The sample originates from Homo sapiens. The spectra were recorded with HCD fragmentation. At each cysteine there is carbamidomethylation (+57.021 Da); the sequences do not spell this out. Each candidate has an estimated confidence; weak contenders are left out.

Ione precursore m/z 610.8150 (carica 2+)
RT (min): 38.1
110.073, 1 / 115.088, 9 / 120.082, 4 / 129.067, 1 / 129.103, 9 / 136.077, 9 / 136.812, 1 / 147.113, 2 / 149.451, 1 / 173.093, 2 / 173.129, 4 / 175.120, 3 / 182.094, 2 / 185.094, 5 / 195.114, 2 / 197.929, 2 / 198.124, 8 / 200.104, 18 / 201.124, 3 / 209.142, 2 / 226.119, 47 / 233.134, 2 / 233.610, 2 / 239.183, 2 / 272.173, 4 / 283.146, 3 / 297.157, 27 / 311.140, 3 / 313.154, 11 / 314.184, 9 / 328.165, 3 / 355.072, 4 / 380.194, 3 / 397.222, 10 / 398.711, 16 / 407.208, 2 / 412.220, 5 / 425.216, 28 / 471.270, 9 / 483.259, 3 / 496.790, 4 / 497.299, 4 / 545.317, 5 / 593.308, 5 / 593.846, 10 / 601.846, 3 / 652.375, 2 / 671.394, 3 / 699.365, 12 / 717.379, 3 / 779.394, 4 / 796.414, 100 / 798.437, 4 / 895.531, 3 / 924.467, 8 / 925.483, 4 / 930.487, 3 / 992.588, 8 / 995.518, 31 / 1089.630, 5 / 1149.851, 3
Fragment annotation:
y1 +R: 175.120
y4 +PAQ: 471.270
y6 +PM: 699.365
y7 +P: 796.414
y7++: 398.711
y8 +Q: 924.467
y9 +A: 995.518
b2 +PQ: 226.119
b3 +A: 297.157
b4 +Q: 425.216
y7-NH3: 779.394
b4-H2O: 407.208
a2: 198.124
a4: 397.222
int(PP): 195.114
int(QA): 200.104
int(QAQ): 328.165
Interpretation: PQAQPPMPAQR, 0.99
Modified residues: none
Formula: C52H85N17O15S
Theoretical neutral mass: 1219.6132 Da
Precursor error: +1.9 ppm
Intensity explained: 65%
Species: Homo sapiens